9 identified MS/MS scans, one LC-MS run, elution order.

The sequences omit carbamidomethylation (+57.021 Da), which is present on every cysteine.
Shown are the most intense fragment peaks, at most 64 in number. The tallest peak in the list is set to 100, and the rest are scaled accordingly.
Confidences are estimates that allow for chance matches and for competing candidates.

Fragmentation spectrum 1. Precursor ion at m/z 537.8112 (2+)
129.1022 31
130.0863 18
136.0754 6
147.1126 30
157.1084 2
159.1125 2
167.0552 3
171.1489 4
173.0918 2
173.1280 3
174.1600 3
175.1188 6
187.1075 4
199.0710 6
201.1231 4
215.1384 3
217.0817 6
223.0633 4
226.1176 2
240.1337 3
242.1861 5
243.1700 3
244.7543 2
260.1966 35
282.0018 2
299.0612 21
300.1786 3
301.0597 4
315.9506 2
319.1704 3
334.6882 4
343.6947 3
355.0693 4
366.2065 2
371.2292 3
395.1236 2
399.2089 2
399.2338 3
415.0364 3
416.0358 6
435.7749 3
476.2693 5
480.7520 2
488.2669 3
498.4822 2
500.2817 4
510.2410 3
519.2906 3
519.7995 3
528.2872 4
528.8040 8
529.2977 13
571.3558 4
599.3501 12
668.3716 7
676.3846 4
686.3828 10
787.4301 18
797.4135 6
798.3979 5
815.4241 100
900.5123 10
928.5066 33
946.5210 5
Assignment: RIETVSELK
Confidence: 99%
Intensity explained: 77%
Bond coverage: 6 of 8
Protein's organism: Candida albicans
Precursor neutral mass: 1073.608 Da
Peak annotations: y1 +K 147.1126, y2 +L 260.1966, y4 +SE 476.2693, y6 +TV 676.3846, b3 +RIE 399.2338, b4 +T 500.2817, b5 +V 599.3501, b5^2 300.1786, b6 +S 686.3828, b6^2 343.6947, b7 +E 815.4241, b8 +L 928.5066, y1-H2O 129.1022, y1-NH3 130.0863, y2-H2O 242.1861, y2-NH3 243.1700, y3-H2O 371.2292, b6-H2O 668.3716, b6-H2O^2 334.6882, b7-H2O 797.4135, b7-NH3 798.3979, b7-H2O^2 399.2089, a5 571.3558, a7 787.4301, a8 900.5123, parent-H2O^2 528.8040, parent-NH3^2 529.2977, int. VS-CO 159.1125, int. TV-CO 173.1280, int. VS 187.1075, int. SE-H2O 199.0710, int. TV 201.1231, int. SE 217.0817

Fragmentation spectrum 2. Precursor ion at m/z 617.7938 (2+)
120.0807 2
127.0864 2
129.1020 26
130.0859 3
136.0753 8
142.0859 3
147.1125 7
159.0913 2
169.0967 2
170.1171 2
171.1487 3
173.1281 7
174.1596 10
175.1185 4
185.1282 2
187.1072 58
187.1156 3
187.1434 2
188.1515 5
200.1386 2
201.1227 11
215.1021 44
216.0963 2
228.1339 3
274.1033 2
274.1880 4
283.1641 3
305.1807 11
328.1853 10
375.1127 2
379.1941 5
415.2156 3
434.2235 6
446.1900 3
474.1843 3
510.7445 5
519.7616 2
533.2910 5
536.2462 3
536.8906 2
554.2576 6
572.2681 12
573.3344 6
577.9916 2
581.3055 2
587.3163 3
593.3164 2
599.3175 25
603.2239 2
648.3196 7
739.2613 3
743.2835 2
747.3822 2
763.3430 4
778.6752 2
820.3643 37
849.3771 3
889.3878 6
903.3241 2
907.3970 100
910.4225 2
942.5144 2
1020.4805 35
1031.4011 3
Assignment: DVISGDDVESAK
Confidence: 99%
Intensity explained: 69%
Bond coverage: 9 of 11
Protein's organism: Candida albicans
Precursor neutral mass: 1233.573 Da
Peak annotations: y1 +K 147.1125, y3 +SA 305.1807, y4 +E 434.2235, y5 +V 533.2910, y6 +D 648.3196, y7 +D 763.3430, y8 +G 820.3643, y9 +S 907.3970, y10 +I 1020.4805, y10^2 510.7445, b2 +DV 215.1021, b3 +I 328.1853, b4 +S 415.2156, y1-H2O 129.1020, y1-NH3 130.0859, y2-H2O 200.1386, y2-NH3 201.1227, y9-H2O 889.3878, a2 187.1072, int. SGDD 375.1127

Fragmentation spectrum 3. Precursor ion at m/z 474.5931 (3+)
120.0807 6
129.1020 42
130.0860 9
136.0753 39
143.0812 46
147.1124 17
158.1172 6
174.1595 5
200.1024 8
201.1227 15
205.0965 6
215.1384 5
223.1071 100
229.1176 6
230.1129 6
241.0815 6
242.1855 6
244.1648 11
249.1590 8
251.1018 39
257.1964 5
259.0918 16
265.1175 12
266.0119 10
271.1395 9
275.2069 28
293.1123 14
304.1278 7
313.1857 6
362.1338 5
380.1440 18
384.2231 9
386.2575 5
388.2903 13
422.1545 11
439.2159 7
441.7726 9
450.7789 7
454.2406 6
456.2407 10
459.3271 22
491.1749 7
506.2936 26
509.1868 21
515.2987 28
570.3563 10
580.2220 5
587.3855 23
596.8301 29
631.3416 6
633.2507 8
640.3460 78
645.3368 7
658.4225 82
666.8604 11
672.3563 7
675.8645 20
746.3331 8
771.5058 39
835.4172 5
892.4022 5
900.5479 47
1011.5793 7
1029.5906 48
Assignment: AASYEEIAQAIKK
Confidence: 99%
Intensity explained: 87%
Bond coverage: 12 of 12
Protein's organism: Candida albicans
Precursor neutral mass: 1420.757 Da
Peak annotations: y1 +K 147.1124, y2 +K 275.2069, y3 +I 388.2903, y4 +A 459.3271, y5 +Q 587.3855, y6 +A 658.4225, y7 +I 771.5058, y7^2 386.2575, y8 +E 900.5479, y8^2 450.7789, y9 +E 1029.5906, y9^2 515.2987, y10^2 +Y 596.8301, y11^2 +S 640.3460, y12^2 +A 675.8645, b2 +AA 143.0812, b3 +S 230.1129, y1-H2O 129.1020, y1-NH3 130.0860, y2-H2O 257.1964, y5-NH3 570.3563, y8-H2O^2 441.7726, y9-H2O 1011.5793, y9-H2O^2 506.2936, y11-H2O^2 631.3416, y12-H2O^2 666.8604, b6-H2O 633.2507, b7-H2O 746.3331, int. AQ 200.1024, int. SY-CO 223.1071, int. EE-H2O 241.0815, int. IK 242.1855, int. SY 251.1018, int. EE 259.0918, int. YE-CO 265.1175, int. AQA 271.1395, int. YE 293.1123, int. IAQ 313.1857, int. SYE-H2O 362.1338, int. SYE 380.1440, int. IAQA 384.2231, int. YEE 422.1545, int. SYEE 509.1868, imm. Y 136.0753

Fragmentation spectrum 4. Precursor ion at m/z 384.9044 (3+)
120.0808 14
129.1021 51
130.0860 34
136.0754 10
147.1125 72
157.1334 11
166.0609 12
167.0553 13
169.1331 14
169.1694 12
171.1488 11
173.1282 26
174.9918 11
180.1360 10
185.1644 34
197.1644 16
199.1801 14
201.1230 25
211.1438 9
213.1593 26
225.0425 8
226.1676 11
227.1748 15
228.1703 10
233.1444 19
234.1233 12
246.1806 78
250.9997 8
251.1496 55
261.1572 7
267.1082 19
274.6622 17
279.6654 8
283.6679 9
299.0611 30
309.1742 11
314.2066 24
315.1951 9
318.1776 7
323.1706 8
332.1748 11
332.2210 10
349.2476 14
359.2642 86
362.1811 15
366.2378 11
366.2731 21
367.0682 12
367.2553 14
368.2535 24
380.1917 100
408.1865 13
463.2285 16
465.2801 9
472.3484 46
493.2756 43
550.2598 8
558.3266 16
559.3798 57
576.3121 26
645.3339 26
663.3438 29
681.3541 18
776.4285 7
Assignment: IHELTSLIVK
Confidence: 99%
Intensity explained: 66%
Bond coverage: 8 of 9
Protein's organism: Candida albicans
Precursor neutral mass: 1151.691 Da
Peak annotations: y1 +K 147.1125, y2 +V 246.1806, y3 +I 359.2642, y3^2 180.1360, y4 +L 472.3484, y5 +S 559.3798, b2 +IH 251.1496, b3 +E 380.1917, b4 +L 493.2756, b6 +TS 681.3541, y1-H2O 129.1021, y1-NH3 130.0860, y2-H2O 228.1703, b3-H2O 362.1811, b5-H2O 576.3121, b6-H2O 663.3438, b6-H2O^2 332.1748, b7-H2O 776.4285, a4 465.2801, int. SL-CO 173.1282, int. IV-CO 185.1644, int. LI-CO 199.1801, int. SL 201.1230, int. IV 213.1593, int. LI 227.1748, int. HE 267.1082, int. SLI 314.2066

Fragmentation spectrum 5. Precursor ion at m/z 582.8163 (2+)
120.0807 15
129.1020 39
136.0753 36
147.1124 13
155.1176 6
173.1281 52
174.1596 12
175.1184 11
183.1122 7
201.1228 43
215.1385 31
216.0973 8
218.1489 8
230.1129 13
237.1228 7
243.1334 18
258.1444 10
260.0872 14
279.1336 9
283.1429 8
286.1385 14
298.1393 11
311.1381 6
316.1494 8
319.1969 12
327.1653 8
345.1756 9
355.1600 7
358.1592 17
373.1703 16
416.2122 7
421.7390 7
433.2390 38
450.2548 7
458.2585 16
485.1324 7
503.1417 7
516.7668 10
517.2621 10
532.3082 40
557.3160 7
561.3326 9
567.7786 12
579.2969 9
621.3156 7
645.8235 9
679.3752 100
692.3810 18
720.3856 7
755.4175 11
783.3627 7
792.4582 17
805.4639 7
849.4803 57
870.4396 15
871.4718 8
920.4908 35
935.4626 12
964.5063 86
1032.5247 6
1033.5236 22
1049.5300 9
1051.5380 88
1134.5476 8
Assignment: LSDGLFVNTAK
Confidence: 99%
Intensity explained: 64%
Bond coverage: 10 of 10
Protein's organism: Candida albicans
Precursor neutral mass: 1163.618 Da
Peak annotations: y1 +K 147.1124, y2 +A 218.1489, y3 +T 319.1969, y4 +N 433.2390, y5 +V 532.3082, y6 +F 679.3752, y7 +L 792.4582, y8 +G 849.4803, y9 +D 964.5063, y10 +S 1051.5380, b2 +LS 201.1228, b3 +D 316.1494, b4 +G 373.1703, y1-H2O 129.1020, y4-NH3 416.2122, y5-NH3^2 258.1444, y10-H2O 1033.5236, y10-H2O^2 517.2621, b2-H2O 183.1122, b3-H2O 298.1393, b4-H2O 355.1600, a2 173.1281, a4 345.1756, int. NT 216.0973, int. SDG 260.0872, int. DGL 286.1385, imm. F 120.0807

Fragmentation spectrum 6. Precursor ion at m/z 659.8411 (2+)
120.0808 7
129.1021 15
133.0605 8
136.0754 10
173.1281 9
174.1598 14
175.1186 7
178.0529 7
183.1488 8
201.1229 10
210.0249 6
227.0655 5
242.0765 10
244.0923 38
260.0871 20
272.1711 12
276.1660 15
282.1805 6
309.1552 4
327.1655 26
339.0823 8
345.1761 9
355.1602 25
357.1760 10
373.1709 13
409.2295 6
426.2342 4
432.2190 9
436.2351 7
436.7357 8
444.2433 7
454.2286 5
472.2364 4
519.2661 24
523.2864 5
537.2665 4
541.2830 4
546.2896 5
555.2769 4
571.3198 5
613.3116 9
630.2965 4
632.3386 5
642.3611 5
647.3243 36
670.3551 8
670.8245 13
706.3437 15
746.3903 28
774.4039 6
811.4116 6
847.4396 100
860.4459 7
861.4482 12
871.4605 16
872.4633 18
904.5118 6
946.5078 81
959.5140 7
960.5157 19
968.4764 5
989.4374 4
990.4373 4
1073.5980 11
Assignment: GDSIVTVQGWTR
Confidence: 99%
Intensity explained: 50%
Bond coverage: 8 of 11
Protein's organism: Candida albicans
Precursor neutral mass: 1317.668 Da
Peak annotations: y1 +R 175.1186, y2 +T 276.1660, y4 +GW 519.2661, y5 +Q 647.3243, y6 +V 746.3903, y7 +T 847.4396, y8 +V 946.5078, b3 +GDS 260.0871, b4 +I 373.1709, b5 +V 472.2364, y5-NH3 630.2965, b3-H2O 242.0765, b4-H2O 355.1602, b5-H2O 454.2286, b6-H2O 555.2769, a4 345.1761, a5 444.2433, int. SI-CO 173.1281, int. SI 201.1229
Likely co-fragmented peptide: DQIVDLTVGNNK (2+, m/z 658.35): b2 244.0923, b3 357.1760, y4 432.2190, y6 632.3386, y8 860.4459, y9 959.5140

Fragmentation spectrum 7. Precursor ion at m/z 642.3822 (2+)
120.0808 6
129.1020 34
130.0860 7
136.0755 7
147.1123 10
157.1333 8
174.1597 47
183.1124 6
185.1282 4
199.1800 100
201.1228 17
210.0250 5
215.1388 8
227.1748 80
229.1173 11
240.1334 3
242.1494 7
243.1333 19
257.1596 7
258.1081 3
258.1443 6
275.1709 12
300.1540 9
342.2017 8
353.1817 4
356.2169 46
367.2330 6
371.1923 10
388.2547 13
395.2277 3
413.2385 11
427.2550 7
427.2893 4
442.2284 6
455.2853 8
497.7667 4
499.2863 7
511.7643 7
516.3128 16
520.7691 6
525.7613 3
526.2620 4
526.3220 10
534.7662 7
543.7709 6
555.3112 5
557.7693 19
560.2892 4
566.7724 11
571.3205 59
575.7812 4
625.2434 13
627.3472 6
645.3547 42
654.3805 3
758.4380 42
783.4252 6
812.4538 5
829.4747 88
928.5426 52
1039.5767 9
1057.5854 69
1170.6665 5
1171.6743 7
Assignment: LLEVAIEQLQK
Confidence: 99%
Intensity explained: 76%
Bond coverage: 10 of 10
Protein's organism: Candida albicans
Precursor neutral mass: 1282.750 Da
Peak annotations: y1 +K 147.1123, y2 +Q 275.1709, y3 +L 388.2547, y4 +Q 516.3128, y5 +E 645.3547, y6 +I 758.4380, y7 +A 829.4747, y8 +V 928.5426, y9 +E 1057.5854, y10 +L 1170.6665, b2 +LL 227.1748, b3 +E 356.2169, b4 +V 455.2853, b5 +A 526.3220, y1-H2O 129.1020, y1-NH3 130.0860, y2-H2O 257.1596, y2-NH3 258.1443, y4-NH3 499.2863, y5-H2O 627.3472, y7-NH3 812.4538, y9-H2O 1039.5767, a2 199.1800, a4 427.2893, int. AI-CO 157.1333, int. AI 185.1282, int. EV-CO 201.1228, int. LE-CO 215.1388, int. EV 229.1173, int. QL 242.1494, int. LE 243.1333, int. EQ 258.1081, int. EVA 300.1540, int. LEV 342.2017, int. IEQ-H2O 353.1817, int. IEQ 371.1923, int. LEVA 413.2385, int. AIEQ 442.2284, y10 M+1 1171.6743

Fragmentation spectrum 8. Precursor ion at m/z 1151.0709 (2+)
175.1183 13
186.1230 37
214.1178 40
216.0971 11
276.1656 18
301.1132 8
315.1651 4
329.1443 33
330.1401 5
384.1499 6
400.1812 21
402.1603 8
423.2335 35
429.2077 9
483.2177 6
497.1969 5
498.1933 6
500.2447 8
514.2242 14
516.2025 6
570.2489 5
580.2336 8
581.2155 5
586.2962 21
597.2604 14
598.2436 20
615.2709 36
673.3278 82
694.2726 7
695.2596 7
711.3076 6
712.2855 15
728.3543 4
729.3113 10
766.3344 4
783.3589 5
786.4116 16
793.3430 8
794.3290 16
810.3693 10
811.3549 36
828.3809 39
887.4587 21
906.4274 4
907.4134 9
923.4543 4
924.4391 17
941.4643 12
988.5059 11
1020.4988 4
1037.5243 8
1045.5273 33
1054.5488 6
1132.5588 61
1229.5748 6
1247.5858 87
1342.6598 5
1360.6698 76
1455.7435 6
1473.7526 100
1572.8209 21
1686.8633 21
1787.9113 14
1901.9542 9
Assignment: NVDANTNVLLDSGTTISYFTR
Confidence: 99%
Intensity explained: 90%
Bond coverage: 19 of 20
Protein's organism: Candida albicans
Precursor neutral mass: 2300.127 Da
Peak annotations: y1 +R 175.1183, y2 +T 276.1656, y3 +F 423.2335, y4 +Y 586.2962, y5 +S 673.3278, y6 +I 786.4116, y7 +T 887.4587, y8 +T 988.5059, y9 +G 1045.5273, y10 +S 1132.5588, y11 +D 1247.5858, y12 +L 1360.6698, y13 +L 1473.7526, y14 +V 1572.8209, y15 +N 1686.8633, y16 +T 1787.9113, y17 +N 1901.9542, b2 +NV 214.1178, b3 +D 329.1443, b4 +A 400.1812, b5 +N 514.2242, b6 +T 615.2709, b7 +N 729.3113, b8 +V 828.3809, b9 +L 941.4643, b10 +L 1054.5488, y11-H2O 1229.5748, y12-H2O 1342.6598, y13-H2O 1455.7435, b5-NH3 497.1969, b6-H2O 597.2604, b6-NH3 598.2436, b7-H2O 711.3076, b7-NH3 712.2855, b8-H2O 810.3693, b8-NH3 811.3549, b9-H2O 923.4543, b9-NH3 924.4391, b10-NH3 1037.5243, a2 186.1230, int. NT 216.0971, int. DAN 301.1132, int. TNV 315.1651, int. NTN 330.1401, int. DANT 402.1603, int. NTNV 429.2077

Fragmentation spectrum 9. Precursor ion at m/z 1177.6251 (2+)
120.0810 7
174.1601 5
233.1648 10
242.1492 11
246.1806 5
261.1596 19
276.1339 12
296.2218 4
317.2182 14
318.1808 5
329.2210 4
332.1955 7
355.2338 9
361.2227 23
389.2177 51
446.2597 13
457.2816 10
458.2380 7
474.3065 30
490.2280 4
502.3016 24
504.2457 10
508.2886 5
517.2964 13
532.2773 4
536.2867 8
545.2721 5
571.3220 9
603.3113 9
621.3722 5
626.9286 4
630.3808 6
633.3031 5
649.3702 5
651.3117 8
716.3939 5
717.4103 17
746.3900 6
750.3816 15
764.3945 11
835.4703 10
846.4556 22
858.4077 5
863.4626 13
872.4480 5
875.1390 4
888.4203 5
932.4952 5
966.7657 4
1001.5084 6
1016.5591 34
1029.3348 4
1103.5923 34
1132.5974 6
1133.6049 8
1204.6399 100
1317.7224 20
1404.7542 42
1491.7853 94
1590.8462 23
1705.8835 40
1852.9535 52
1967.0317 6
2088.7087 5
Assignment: IFAGIFDVSSITSGIESLAEAVK
Confidence: 99%
Intensity explained: 81%
Bond coverage: 19 of 22
Protein's organism: Candida albicans
Precursor neutral mass: 2353.236 Da
Peak annotations: y2 +VK 246.1806, y3 +A 317.2182, y4 +E 446.2597, y5 +A 517.2964, y6 +L 630.3808, y7 +S 717.4103, y8 +E 846.4556, y10 +GI 1016.5591, y11 +S 1103.5923, y12 +T 1204.6399, y13 +I 1317.7224, y14 +S 1404.7542, y15 +S 1491.7853, y15^2 746.3900, y16 +V 1590.8462, y17 +D 1705.8835, y18 +F 1852.9535, b2 +IF 261.1596, b3 +A 332.1955, b4 +G 389.2177, b5 +I 502.3016, b6 +F 649.3702, b7 +D 764.3945, b8 +V 863.4626, b11-H2O 1132.5974, a2 233.1648, a4 361.2227, a5 474.3065, a6 621.3722, a8 835.4703, int. AGI 242.1492, int. FAG 276.1339, int. GIF 318.1808, imm. F 120.0810

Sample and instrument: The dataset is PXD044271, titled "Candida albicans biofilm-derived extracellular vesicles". The sample is from Candida albicans. Proteomic identification of proteins carried by extracellular vesicles isolated from 48-h biofilms of Candida albicans, used to study the vesicles' roles in caspofungin tolerance, biofilm detachment and proteolytic activity. The deposited run covers vesicles from strain SC5314. Experimental condition: strain: SC5314; material: biofilm-derived extracellular vesicles; medium: RPMI 1640 with HEPES; time: 48 h biofilm growth. The digest was prepared with trypsin. Instrument: Q Exactive HF.